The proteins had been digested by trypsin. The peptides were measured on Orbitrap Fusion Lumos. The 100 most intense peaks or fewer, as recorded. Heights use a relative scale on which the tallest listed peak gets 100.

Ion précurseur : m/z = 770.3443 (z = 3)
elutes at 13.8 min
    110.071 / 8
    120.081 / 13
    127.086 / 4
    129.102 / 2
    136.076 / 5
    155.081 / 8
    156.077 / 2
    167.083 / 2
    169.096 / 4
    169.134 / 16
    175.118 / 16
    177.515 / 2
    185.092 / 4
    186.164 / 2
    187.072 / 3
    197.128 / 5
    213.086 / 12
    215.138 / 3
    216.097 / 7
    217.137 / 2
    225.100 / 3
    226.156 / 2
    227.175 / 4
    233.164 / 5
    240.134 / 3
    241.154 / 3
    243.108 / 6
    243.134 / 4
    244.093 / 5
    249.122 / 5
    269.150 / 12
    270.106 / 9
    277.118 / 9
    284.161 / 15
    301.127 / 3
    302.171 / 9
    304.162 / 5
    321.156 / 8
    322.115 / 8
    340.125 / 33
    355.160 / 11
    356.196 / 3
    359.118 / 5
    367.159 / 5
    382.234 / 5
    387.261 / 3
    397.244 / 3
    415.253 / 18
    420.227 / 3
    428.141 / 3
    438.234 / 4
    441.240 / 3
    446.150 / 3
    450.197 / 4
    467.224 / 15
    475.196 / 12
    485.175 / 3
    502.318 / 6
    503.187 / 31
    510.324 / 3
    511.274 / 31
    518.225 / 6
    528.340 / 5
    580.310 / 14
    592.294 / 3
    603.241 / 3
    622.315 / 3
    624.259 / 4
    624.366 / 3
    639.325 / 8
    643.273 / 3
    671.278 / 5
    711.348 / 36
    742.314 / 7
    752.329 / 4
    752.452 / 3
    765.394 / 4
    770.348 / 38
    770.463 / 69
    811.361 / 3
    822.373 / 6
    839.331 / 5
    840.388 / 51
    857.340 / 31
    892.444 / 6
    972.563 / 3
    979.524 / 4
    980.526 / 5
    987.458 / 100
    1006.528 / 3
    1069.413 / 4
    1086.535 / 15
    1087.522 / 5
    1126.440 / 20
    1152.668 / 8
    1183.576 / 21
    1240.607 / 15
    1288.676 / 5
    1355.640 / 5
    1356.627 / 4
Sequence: SDHYPAADPDGPVFEMLYER (99%)
Mods: none
Molecular formula: C103H145N25O34S
Monoisotopic mass: 2308.0106 Da
Bonds covered: 16 of 19
Interpreted peaks: y1 (175.118), y2 (304.162), y3 (467.224), y4 (580.310), y5 (711.348), y6 (840.388), y7 (987.458), y8 (1086.535), y9 (1183.576), y9++ (592.294), y10 (1240.607), y11 (1355.640), b3 (340.125), b4 (503.187), b6 (671.278), b7 (742.314), b8 (857.340), b10 (1069.413), b11 (1126.440), y3-NH3 (450.197), y6-H2O (822.373), y14-NH3++ (811.361), b3-H2O (322.115), b4-H2O (485.175), b8-H2O (839.331), b12-H2O++ (603.241), a4 (475.196), precursor+++ (770.348), int(GP-CO) (127.086), int(GP) (155.081), int(PA) (169.096), int(PV-CO) (169.134), int(DP-CO) (185.092), int(AD) (187.072), int(PV) (197.128), int(DP) (213.086), int(PAA) (240.134), int(FE-CO) (249.122), int(PDG) (270.106), int(FE) (277.118), int(HY) (301.127), int(PAAD) (355.160), int(PDGP) (367.159), imm H (110.071), imm F (120.081), imm Y (136.076)